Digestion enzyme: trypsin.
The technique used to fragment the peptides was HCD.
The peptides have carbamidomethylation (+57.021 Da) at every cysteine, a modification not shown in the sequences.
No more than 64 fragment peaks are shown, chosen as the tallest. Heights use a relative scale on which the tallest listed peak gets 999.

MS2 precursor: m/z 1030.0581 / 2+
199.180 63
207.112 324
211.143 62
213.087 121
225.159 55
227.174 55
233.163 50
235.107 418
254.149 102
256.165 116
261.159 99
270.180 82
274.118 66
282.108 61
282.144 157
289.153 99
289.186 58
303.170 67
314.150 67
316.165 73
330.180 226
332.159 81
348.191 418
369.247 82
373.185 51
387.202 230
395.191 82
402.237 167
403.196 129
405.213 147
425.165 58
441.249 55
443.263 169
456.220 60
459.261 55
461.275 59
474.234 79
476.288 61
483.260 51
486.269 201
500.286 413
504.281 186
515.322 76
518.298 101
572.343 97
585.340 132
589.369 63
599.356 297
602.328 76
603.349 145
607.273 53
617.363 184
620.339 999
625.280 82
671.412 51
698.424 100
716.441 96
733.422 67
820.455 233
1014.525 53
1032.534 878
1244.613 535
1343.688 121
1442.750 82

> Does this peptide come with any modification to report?
No, none.

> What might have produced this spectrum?
SFLIGVVVPDPDSLPSFAAK
Estimated confidence: 99%

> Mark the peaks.
y3: 289.19
y6: 620.34
y7: 733.42
y8: 820.46
y10: 1032.53
y12: 1244.61
y13: 1343.69
y14: 1442.75
b2: 235.11
b3: 348.19
b4: 461.28
b5: 518.30
b6: 617.36
y6-H2O: 602.33
y10-H2O: 1014.53
b3-H2O: 330.18
b4-H2O: 443.26
b5-H2O: 500.29
b6-H2O: 599.36
b7-H2O: 698.42
a2: 207.11
a6: 589.37
internal LI-CO: 199.18
internal LP: 211.14
internal PD: 213.09
internal LI: 227.17
internal FL-CO: 233.16
internal GVV: 256.17
internal FL: 261.16
internal IGV: 270.18
internal PSF-H2O: 314.15
internal PSF: 332.16
internal IGVV: 369.25
internal PSFA: 403.20
internal PDPD: 425.17
internal PSFAA: 474.23
internal PDPDSL: 625.28